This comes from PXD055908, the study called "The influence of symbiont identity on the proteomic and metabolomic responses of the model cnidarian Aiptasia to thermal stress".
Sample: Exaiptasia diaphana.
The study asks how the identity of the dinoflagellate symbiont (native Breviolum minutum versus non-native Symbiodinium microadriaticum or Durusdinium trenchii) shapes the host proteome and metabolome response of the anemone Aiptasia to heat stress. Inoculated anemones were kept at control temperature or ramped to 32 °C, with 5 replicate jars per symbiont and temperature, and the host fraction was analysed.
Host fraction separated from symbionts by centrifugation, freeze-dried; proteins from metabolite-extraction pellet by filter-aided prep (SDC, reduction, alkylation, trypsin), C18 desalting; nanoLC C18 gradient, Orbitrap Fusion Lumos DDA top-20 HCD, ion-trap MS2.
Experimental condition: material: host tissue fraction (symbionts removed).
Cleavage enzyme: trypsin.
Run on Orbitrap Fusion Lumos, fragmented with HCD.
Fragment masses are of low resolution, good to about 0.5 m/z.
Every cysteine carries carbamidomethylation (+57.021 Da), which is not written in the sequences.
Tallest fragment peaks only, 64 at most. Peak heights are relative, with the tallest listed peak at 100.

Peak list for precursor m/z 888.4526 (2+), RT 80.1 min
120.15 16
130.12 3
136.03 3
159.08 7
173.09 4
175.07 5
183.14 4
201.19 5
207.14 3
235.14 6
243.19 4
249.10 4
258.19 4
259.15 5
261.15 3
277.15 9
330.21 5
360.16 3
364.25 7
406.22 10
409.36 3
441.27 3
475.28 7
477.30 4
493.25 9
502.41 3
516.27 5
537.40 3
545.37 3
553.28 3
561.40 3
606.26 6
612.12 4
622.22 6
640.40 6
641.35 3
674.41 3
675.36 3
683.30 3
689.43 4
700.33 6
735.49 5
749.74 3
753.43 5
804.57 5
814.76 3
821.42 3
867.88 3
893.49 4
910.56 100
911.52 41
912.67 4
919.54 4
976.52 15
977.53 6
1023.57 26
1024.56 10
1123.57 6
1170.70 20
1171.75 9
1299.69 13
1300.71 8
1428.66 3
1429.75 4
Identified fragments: 175.07 (y1 +R) | 409.36 (y3 +SF) | 537.40 (y4 +Q) | 700.33 (y5 +Y) | 910.56 (y7 +PI) | 1023.57 (y8 +L) | 1170.70 (y9 +F) | 1299.69 (y10 +E) | 1428.66 (y11 +E) | 201.19 (b2 +IS) | 477.30 (b4 +FE) | 606.26 (b5 +E) | 753.43 (b6 +F) | 683.30 (y5-NH3) | 893.49 (y7-NH3) | 183.14 (b2-H2O) | 330.21 (b3-H2O) | 735.49 (b6-H2O) | 173.09 (a2) | 120.15 (imm(F)) | 136.03 (imm(Y)) | 911.52 (y7+i) | 1024.56 (y8+i) | 1171.75 (y9+i) | 1300.71 (y10+i)
Interpretation: ISFEEFLPIYQSFR (prob. 99%)
Calculated monoisotopic mass: 1774.8930 Da; Matched intensity: 62%; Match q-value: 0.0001; Protein match: EF-hand domain-containing protein (A0A913YC10); Protein positions: 64-77; Taxon: Exaiptasia diaphana; Residues the ladder does not order: I1-S2, P8-I9, S12-F13